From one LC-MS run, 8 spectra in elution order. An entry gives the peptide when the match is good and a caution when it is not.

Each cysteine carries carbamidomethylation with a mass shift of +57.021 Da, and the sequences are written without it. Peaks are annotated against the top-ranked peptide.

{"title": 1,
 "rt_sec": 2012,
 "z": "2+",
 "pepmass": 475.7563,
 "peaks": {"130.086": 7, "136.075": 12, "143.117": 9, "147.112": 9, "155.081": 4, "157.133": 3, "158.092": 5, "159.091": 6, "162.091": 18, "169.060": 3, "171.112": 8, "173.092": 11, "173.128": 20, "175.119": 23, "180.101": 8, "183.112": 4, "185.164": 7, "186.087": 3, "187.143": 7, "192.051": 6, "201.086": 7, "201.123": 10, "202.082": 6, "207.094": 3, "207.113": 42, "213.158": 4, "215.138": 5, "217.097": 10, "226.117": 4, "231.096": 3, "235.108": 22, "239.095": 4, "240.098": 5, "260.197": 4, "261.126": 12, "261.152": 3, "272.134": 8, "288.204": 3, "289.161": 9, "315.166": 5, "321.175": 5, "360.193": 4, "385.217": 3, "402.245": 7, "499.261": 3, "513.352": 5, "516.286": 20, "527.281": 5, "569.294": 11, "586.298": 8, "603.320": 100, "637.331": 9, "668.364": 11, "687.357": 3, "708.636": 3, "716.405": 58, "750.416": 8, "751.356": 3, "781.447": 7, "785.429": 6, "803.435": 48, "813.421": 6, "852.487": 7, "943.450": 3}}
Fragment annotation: {"158.092": "y1-NH3+", "173.128": "internal-SI-CO", "175.119": "y1+", "183.112": "internal-SI-H2O", "201.123": "internal-SI", "202.082": "internal-SN", "207.113": "a2+", "217.097": "b2-H2O+", "235.108": "b2+", "272.134": "y2-NH3+", "289.161": "y2+", "315.166": "internal-ISN", "385.217": "y3-NH3+", "402.245": "y3+", "499.261": "y4-NH3+", "516.286": "y4+", "586.298": "y5-NH3+", "603.320": "y5+", "716.405": "y6+", "785.429": "y7-H2O+", "803.435": "y7+"}
Sequences that fit:
* FSISNINR - 99%

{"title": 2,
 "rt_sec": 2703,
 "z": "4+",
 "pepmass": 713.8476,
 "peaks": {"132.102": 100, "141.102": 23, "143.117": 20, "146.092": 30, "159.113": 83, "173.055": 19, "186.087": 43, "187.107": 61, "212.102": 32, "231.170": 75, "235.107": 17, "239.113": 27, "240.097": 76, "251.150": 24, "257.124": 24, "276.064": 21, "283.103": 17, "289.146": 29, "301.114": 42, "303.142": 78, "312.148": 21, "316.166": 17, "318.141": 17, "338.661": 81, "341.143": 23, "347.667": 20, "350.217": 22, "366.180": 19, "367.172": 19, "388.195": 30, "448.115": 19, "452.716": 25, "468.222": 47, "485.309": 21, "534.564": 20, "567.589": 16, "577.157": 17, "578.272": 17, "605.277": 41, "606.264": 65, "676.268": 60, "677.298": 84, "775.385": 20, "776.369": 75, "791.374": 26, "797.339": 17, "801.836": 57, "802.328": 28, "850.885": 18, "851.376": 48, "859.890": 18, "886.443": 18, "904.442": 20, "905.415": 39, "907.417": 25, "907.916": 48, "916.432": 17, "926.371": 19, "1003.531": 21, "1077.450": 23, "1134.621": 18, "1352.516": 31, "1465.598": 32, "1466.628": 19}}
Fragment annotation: {"132.102": "y1+", "159.113": "internal-SV-CO", "173.055": "internal-GD", "186.087": "internal-GQ", "187.107": "internal-SV", "231.170": "y2+", "235.107": "internal-FS", "239.113": "b2-H2O+", "240.097": "b2-NH3+", "251.150": "internal-IH", "257.124": "b2+", "276.064": "internal-DC", "301.114": "internal-QDG", "303.142": "b5-H2O++", "312.148": "b5++", "338.661": "b6-H2O++", "341.143": "b3-NH3+", "347.667": "b6++", "350.217": "internal-IHV", "366.180": "internal-DIH", "367.172": "internal-TQH", "388.195": "b7-H2O++", "448.115": "internal-GDCD", "452.716": "b8-H2O++", "468.222": "b4-H2O+", "605.277": "b5-H2O+", "606.264": "b5-NH3+", "676.268": "b12-H2O++", "677.298": "b6-NH3+", "775.385": "b7-H2O+", "776.369": "b7-NH3+", "801.836": "b14-NH3++", "850.885": "b15-H2O++", "851.376": "b15-NH3++", "859.890": "b15++", "904.442": "b8-H2O+", "905.415": "b8-NH3+", "907.417": "b16-H2O++", "907.916": "b16-NH3++", "916.432": "b16++", "1003.531": "y9-H2O+", "1077.450": "b10-NH3+", "1134.621": "y10+", "1352.516": "b12-NH3+", "1465.598": "b13-NH3+"}
Sequences that fit:
* QQTQHAVEGDCDIHVLKQDGQFSVL - 90%

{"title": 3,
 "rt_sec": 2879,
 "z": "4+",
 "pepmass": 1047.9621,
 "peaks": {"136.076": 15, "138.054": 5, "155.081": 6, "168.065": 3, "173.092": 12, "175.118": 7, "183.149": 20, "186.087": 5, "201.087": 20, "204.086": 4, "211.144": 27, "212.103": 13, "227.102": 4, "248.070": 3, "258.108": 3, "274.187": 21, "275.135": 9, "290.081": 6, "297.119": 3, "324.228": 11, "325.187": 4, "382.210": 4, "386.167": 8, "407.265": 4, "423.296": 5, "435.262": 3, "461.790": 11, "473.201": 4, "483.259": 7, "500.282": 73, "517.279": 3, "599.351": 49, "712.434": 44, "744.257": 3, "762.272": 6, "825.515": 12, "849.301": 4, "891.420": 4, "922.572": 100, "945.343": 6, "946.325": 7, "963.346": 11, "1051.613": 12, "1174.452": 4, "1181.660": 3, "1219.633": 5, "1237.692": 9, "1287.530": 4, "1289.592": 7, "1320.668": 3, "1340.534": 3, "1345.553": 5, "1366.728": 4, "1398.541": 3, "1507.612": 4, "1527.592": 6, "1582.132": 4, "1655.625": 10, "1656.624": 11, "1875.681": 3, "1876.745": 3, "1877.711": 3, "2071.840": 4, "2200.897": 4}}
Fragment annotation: -
Sequences that fit: no reliable match

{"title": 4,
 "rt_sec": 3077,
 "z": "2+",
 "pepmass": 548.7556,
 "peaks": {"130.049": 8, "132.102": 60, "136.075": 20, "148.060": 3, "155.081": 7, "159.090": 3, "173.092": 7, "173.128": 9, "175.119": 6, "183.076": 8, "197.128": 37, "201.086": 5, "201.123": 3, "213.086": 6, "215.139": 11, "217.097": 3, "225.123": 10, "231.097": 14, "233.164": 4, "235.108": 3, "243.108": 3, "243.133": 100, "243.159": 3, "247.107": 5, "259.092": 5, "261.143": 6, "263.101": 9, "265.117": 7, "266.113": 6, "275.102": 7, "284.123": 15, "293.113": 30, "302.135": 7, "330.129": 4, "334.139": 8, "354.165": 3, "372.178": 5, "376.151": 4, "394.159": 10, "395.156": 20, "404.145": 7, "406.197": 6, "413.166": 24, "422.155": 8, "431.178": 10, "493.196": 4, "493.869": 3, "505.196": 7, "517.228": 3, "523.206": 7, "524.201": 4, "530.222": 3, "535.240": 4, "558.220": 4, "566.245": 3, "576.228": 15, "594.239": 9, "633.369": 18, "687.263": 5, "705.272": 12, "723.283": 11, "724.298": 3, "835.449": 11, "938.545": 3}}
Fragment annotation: {"132.102": "y1+", "136.075": "immonium Y", "173.092": "a2+", "183.076": "b2-H2O+", "201.086": "b2+", "213.086": "internal-TE-H2O", "231.097": "internal-TE", "243.133": "y2-H2O+", "261.143": "y2+", "265.117": "internal-EY-CO", "275.102": "internal-EY-H2O", "284.123": "b3-H2O+", "293.113": "internal-EY", "302.135": "b3+", "354.165": "internal-EIE-H2O", "372.178": "internal-EIE", "376.151": "internal-TEY-H2O", "394.159": "internal-TEY", "404.145": "internal-EYE-H2O", "406.197": "internal-YEI", "413.166": "b4-H2O+", "422.155": "internal-EYE", "431.178": "b4+", "523.206": "internal-TEYE", "535.240": "internal-EYEI", "566.245": "a5+", "576.228": "b5-H2O+", "594.239": "b5+", "705.272": "b6-H2O+", "723.283": "b6+"}
Sequences that fit:
* EATEYEIEL - 99%

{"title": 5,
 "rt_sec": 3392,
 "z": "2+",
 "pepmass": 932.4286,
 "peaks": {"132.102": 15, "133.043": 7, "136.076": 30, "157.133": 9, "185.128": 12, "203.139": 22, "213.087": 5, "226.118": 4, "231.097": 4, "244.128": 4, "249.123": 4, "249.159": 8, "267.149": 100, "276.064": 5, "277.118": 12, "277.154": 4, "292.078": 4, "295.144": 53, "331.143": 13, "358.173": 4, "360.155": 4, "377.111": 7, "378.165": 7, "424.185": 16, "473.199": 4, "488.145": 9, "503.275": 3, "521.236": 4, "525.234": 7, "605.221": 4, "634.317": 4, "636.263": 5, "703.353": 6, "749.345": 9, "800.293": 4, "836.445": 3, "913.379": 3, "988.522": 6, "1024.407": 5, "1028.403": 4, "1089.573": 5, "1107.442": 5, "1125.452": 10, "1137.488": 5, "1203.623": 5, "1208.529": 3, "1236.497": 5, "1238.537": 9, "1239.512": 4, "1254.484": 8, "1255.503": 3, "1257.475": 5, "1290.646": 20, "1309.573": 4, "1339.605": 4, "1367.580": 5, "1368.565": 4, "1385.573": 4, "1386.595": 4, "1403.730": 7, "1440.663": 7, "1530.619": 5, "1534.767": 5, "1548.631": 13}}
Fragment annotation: {"132.102": "y1+", "133.043": "immonium C(cam)", "136.076": "immonium Y", "185.128": "y2-H2O+", "203.139": "y2+", "213.087": "internal-ET-H2O", "231.097": "internal-ET", "244.128": "internal-DK", "249.123": "internal-FE-CO", "249.159": "internal-YI-CO", "267.149": "a2+", "276.064": "internal-CD", "277.118": "internal-FE", "277.154": "internal-YI", "295.144": "b2+", "358.173": "internal-NDK", "360.155": "internal-FET-H2O", "377.111": "internal-TCD", "378.165": "internal-FET", "424.185": "b3+", "473.199": "internal-DNDK", "521.236": "internal-NDKY", "525.234": "b4+", "800.293": "b6+", "836.445": "y7+", "913.379": "b7+", "1028.403": "b8+", "1257.475": "b10+", "1339.605": "y11+", "1385.573": "b11+", "1440.663": "y12+", "1530.619": "b12-H2O+", "1548.631": "b12+"}
Sequences that fit:
* FFETCDLDNDKYIAL - 99%

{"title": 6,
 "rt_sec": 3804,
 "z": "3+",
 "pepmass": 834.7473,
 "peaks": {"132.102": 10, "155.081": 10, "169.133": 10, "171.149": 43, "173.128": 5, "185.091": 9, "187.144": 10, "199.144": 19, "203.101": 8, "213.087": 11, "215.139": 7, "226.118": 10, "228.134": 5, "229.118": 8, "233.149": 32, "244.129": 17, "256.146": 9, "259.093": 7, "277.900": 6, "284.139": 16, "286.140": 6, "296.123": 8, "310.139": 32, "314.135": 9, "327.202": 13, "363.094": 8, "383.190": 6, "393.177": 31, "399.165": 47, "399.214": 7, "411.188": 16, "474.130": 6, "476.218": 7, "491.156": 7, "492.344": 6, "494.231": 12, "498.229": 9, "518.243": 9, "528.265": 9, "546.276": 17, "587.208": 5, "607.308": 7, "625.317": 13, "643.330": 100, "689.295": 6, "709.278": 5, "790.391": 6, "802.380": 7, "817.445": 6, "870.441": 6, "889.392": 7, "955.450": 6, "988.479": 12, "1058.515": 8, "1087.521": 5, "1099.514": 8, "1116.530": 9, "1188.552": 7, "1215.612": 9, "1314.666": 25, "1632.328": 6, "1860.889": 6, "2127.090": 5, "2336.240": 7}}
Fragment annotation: {"132.102": "y1+", "171.149": "a2+", "185.091": "internal-PD-CO", "199.144": "b2+", "203.101": "internal-TT", "213.087": "internal-PD", "215.139": "y2-H2O+", "228.134": "internal-VQ", "229.118": "internal-DL", "233.149": "y2+", "244.129": "internal-DK", "256.146": "internal-PW-CO", "284.139": "internal-PW", "286.140": "internal-DLG", "296.123": "internal-PDT-H2O", "310.139": "internal-PPD", "314.135": "internal-PDT", "327.202": "b3+", "363.094": "internal-CSD", "399.165": "internal-PWD", "411.188": "internal-PPDT", "491.156": "internal-QCSD", "528.265": "y5-H2O+", "546.276": "y5+", "625.317": "y6-H2O+", "643.330": "y6+", "689.295": "b6+", "790.391": "y7+", "802.380": "b7+", "955.450": "b9-NH3+", "1087.521": "b10+", "1188.552": "y10+", "1215.612": "b11+", "1314.666": "b12+"}
Sequences that fit:
* VVQCSDLGLDKVPWDFPPDTTL - 99%

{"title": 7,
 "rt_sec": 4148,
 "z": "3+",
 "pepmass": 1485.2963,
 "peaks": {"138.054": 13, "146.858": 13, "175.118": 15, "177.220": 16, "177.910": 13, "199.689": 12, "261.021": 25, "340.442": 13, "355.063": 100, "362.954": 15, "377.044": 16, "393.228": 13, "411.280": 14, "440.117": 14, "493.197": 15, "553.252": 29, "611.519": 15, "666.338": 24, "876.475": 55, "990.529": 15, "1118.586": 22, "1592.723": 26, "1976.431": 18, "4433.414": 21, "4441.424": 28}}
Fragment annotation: {"175.118": "y1+", "393.228": "y3+", "553.252": "y4+", "666.338": "y5+", "876.475": "y7+", "990.529": "y8+", "1118.586": "y9+", "1592.723": "y13+"}
Sequences that fit:
* NVIGGFECTCEEGFEPGPMMTCEDINECAQNPLLCAFR via the M+1 peak - 55%

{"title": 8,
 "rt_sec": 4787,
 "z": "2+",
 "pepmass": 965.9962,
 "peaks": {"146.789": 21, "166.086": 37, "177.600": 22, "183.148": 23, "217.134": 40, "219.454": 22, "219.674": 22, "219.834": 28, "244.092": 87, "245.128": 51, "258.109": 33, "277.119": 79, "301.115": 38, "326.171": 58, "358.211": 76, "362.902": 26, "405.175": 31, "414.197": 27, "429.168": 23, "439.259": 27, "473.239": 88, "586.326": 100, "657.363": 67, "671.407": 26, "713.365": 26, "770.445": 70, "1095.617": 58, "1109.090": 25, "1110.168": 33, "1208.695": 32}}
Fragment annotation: {"166.086": "y1+", "183.148": "a2+", "244.092": "internal-GAD", "277.119": "y2-H2O+", "301.115": "internal-GGAD", "326.171": "internal-PLD", "358.211": "b3+", "405.175": "y3-H2O+", "473.239": "internal-PFLD", "586.326": "b5+", "657.363": "internal-PFLDIA", "770.445": "b7+", "1095.617": "b10+", "1208.695": "b11+"}
Sequences that fit:
* LPFLDIAPLDIGGADQEF - 90%

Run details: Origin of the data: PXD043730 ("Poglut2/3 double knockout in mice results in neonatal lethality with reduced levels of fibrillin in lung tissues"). Source organism: Mus musculus. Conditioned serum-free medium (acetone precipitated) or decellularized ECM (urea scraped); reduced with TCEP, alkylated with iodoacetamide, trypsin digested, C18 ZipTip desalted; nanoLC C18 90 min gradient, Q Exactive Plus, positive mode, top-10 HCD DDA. Digestion enzyme: trypsin. The experiment used HCD for fragmentation.